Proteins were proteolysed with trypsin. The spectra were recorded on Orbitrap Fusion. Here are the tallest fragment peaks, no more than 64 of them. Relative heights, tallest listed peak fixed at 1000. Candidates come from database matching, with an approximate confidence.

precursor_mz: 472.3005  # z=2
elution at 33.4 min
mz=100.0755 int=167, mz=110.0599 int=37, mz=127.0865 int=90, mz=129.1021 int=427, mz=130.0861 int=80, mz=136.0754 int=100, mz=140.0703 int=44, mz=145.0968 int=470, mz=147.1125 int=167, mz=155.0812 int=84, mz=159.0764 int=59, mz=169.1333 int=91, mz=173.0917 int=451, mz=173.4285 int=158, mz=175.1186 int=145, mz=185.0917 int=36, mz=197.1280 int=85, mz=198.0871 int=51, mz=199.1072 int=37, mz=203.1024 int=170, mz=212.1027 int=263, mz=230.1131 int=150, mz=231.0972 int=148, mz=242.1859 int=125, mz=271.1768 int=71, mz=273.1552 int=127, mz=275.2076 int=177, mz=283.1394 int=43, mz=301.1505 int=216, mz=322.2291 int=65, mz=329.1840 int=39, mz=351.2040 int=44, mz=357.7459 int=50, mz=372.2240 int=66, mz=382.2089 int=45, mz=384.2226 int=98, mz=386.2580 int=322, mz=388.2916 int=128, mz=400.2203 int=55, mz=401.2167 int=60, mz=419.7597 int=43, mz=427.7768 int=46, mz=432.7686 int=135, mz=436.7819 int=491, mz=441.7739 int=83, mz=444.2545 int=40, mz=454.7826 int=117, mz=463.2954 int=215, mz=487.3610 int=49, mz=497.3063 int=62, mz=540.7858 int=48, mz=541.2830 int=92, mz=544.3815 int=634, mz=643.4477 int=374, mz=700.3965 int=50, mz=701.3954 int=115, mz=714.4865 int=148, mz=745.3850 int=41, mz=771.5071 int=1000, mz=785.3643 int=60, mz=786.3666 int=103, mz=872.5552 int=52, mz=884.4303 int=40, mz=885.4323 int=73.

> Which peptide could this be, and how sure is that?
ATGAVGVIKK
Assignment confidence: high

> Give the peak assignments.
129.1021	y1-H2O
130.0861	y1-NH3
145.0968	a2
147.1125	y1
155.0812	b2-H2O
159.0764	internal TG
173.0917	b2
212.1027	b3-H2O
230.1131	b3
242.1859	internal IK
273.1552	a4
275.2076	y2
283.1394	b4-H2O
301.1505	b4
322.2291	y6^2+
329.1840	internal TGAV
357.7459	y7^2+
372.2240	a5
382.2089	b5-H2O
386.2580	y8^2+
388.2916	y3
400.2203	b5
427.7768	y9-H2O^2+
436.7819	y9^2+
463.2954	precursor-H2O^2+
487.3610	y4
544.3815	y5
643.4477	y6
714.4865	y7
771.5071	y8
872.5552	y9

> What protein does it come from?
PTS glucose transporter subunit IIA (GPL26_11065, A0AA41K5V2, Enterocloster citroniae), residues 507 to 516; number of other genes with the same peptide: 3.